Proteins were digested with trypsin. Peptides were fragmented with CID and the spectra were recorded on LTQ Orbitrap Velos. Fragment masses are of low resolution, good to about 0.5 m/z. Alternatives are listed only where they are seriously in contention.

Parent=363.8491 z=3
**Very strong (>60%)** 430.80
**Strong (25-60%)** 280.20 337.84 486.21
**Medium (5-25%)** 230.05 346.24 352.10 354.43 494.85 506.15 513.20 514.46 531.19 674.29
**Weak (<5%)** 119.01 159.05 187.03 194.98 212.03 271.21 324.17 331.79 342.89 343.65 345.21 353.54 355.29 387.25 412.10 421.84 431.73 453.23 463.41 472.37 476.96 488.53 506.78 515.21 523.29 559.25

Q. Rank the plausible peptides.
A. TQSVDFQHK (99%)

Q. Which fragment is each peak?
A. y_3 at 412.10, y_4 at 559.25, y_4 2+ at 280.20, y_5 at 674.29, y_5 2+ at 337.84, y_6 2+ at 387.25, y_7 2+ at 430.80, y_8 2+ at 494.85, b_2 at 230.05, b_5 at 531.19, b_8 2+ at 472.37, b_2-H2O at 212.03, b_5-H2O at 513.20, y_8-NH3 2+ or y_8-H2O 2+ at 486.21

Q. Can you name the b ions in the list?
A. b2, b5 and b8.

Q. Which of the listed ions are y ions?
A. y3, y4, y5, y6, y7 and y8.

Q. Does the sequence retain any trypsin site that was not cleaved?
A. None present.